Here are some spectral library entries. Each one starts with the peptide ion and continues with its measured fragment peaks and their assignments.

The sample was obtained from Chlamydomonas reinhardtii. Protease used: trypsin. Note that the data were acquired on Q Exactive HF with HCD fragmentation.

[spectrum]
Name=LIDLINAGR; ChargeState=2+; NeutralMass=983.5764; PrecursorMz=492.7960
m/z         norm. int.  Ion
102.055     138
110.072     263
112.087     203         immonium R-NH3
115.087     140
120.081     302
129.103     312
130.086     141
136.076     211
143.118     136
147.101     245
147.113     284
157.134     500
158.093     477         y1-NH3
159.092     125
171.113     134
173.129     237
175.119     1113        y1
183.114     287
185.129     646
186.087     214         internal NA
187.144     146
199.181     9839        a2
201.124     1101        internal ID-CO
215.115     232         y2-NH3
227.175     2078        b2
228.135     357         internal IN
229.118     1029        internal ID
232.141     330         y2
240.135     129
246.181     254
256.165     307
275.637     138
286.151     341         y3-NH3
296.197     124
299.172     127         internal INA
303.178     800         y3
314.208     175         a3
342.202     2810        b3
364.708     168
383.168     139
400.194     526         y4-NH3
409.218     184
417.220     2202        y4
427.292     226         a4
455.287     161         b4
456.242     144         internal DLIN
487.253     198
522.304     235
527.287     131
530.305     2700        y5
557.373     357
630.383     247
643.388     2742        y6
657.323     198
671.412     199
708.369     508
728.406     138
729.444     169
740.408     211         y7-H2O
741.396     374         y7-NH3
742.387     177
758.415     10000       y7
784.499     127
871.503     1066        y8
Reliability: very high

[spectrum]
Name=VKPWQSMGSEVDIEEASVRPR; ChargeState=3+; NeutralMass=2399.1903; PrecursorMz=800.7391
m/z         norm. int.  Ion
105.050     233
115.087     221
120.081     312
120.837     327
125.071     1909
129.102     10000
130.066     209
136.076     211
147.102     599
147.112     225
159.091     1037        immonium W
175.119     520         y1
183.149     399
200.103     214
211.144     270         b2-NH3
225.881     256
228.171     707         b2
254.149     616
255.148     208         y2-NH3
256.145     3181        internal PW-CO
272.171     764         y2
283.139     257
284.139     4243        internal PW
295.140     213
298.119     257
301.166     271
315.145     453         internal WQ
343.208     363         y6^2
407.730     527         y7^2
412.198     1760        internal PWQ
440.228     369
472.252     218         y8^2
499.234     603         internal PWQS
528.793     1847        y9^2
554.271     251
586.303     304         y10^2
624.629     265
635.838     438         y11^2
681.316     374
685.410     549         y6
719.340     355
725.016     1608        y19^3
725.229     250
725.349     2639        y19^3 isotope
743.876     352         y13^2
762.372     356
767.710     741         y20^3
772.388     2317        y14^2
797.429     312         y7-NH3
814.447     318         y7
837.910     1382        y15^2
872.918     333         y16-NH3^2
881.425     4854        y16^2
926.467     268         y8-NH3
936.447     931         y17-H2O^2
936.945     2605        y17-NH3^2
945.454     3872        y17^2
1029.983    216         y18-NH3^2
1038.497    1967        y18^2
1056.584    714         y9
1078.006    332         y19-H2O^2
1087.022    4343        y19^2
1117.456    417
1154.570    259         y10-NH3
Reliability: very high

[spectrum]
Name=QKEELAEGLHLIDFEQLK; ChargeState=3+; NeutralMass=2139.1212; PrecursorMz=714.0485
m/z         norm. int.  Ion
101.071     2075        a1
102.055     1083        immonium E
104.053     3838
110.072     8257        immonium H
120.081     2036        b2-H2O^2
129.102     10000       y1-H2O
130.086     2881        y1-NH3
141.102     1161
147.101     839
147.113     5054        y1
149.074     1876
159.092     740
169.097     2218
175.119     1010
178.065     1143
183.149     1453
199.180     1605        internal LI-CO
211.144     1630
222.124     1471
227.175     889         internal LI
239.150     3821        b2-H2O
240.134     3953        b2-NH3
243.080     1140
251.150     970         internal LH
258.106     814         internal EQ
259.091     809         internal EE
260.106     6548
260.197     2502        y2
262.103     825
270.182     749
351.166     1274
369.176     1242        b3-NH3
371.230     873         y3-NH3
373.191     1133
388.257     728         y3
545.784     1064
559.284     1368        b10-H2O^2
559.781     1453        b10-NH3^2
571.814     1879        y9^2
616.330     771
664.368     1777        y5
708.044     1550        parent-H2O^3
708.377     2446        parent-NH3^3
729.883     821         b13-H2O^2
730.378     1160        b13-NH3^2
756.906     1331        y13^2
779.392     2150        y6
804.423     1076
813.450     745         y14^2
813.947     830         y14^2 isotope
829.413     757
864.425     938
865.429     1061
866.434     1240
868.427     1267        b15-NH3^2
884.946     1667
892.478     3120        y7
942.493     1333        y16^2
980.505     1241        b9-H2O
1005.562    2527        y8
1107.642    1047
1123.565    731
1142.617    1355        y9
1203.641    878
Reliability: very high

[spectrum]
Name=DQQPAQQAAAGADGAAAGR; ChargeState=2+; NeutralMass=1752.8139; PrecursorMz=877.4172
m/z         norm. int.  Ion
101.072     2633        immonium Q
103.039     1310
109.029     918
116.701     785
120.148     869
127.040     2540
129.055     751
133.061     1232
145.050     7844
147.102     10000
147.112     1364
163.061     3120
175.120     1828        y1
183.065     3475
193.522     751
201.076     2365
203.581     848
206.899     776
219.087     3072
225.504     2595
226.083     1570        b2-H2O
232.141     1259        y2
239.149     1136
244.094     4523        b2
244.166     1092
249.134     1124
255.123     2304
261.118     940
276.370     1050
291.145     2508
297.157     2688        internal QPA
314.184     778
325.113     4494
338.183     987
341.221     3886
347.172     3325
372.150     1645        b3
383.196     5726
425.218     1633        internal QQPA
468.646     955
502.274     4489        y6
509.372     908
618.337     1015
688.342     1259        y8
691.845     1704        y16^2
745.362     3540        y9
746.862     1338        y17-H2O^2
747.378     1576
779.389     933
785.000     963
809.443     2907
816.393     3787        y10
817.407     1673
887.434     4234        y11
958.474     3717        y12
1002.503    1593
1003.498    2018
1086.532    2926        y13
1087.550    1162
1215.569    1056
1221.631    1083
1285.642    1336        y15
1382.677    5388        y16
1384.663    1153
Reliability: very high

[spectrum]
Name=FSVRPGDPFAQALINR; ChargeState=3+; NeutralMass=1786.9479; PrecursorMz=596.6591
m/z         norm. int.  Ion
101.071     1242        immonium Q
103.055     313
115.087     747
116.071     668
120.081     10000       immonium F
155.081     450         internal PG
157.134     465         internal AL-CO
158.093     345         y1-NH3
166.086     366
175.119     2133        y1
183.077     322
185.129     381         internal AL
187.108     423         internal SV
199.181     317
200.103     1345        internal AQ
207.113     489         a2
217.134     1204        internal PF-CO
233.165     1525
235.107     598         b2
245.128     702         internal PF
255.108     348
261.160     305
270.108     565         internal PGD
271.140     424         internal AQA
272.135     1191        y2-NH3
276.135     421
289.162     1162        y2
313.187     329         internal QAL
316.166     662         b3-H2O
320.124     320
348.712     950
371.188     424         b7-H2O^2
380.194     715         b7^2
385.221     452         y3-NH3
402.246     2712        y3
426.211     315         internal RPGD
428.720     1237        b8^2
488.258     1581
490.276     751         b4
502.253     338         b9^2
515.331     3262        y4
525.279     409
537.775     377         b10^2
562.258     378
586.367     4553        y5
612.311     793
614.354     655
654.392     363
697.402     1194        y6-NH3
714.426     3037        y6
741.370     611         b7-H2O
746.451     305
759.378     6191        b7
761.393     818
768.440     641         y7-NH3
785.465     2920        y7
856.430     1648        b8
861.426     336
932.525     345         y8
933.471     755
975.506     864         a9
1003.500    933         b9
1046.544    501         a10
1074.536    761         b10
Reliability: very high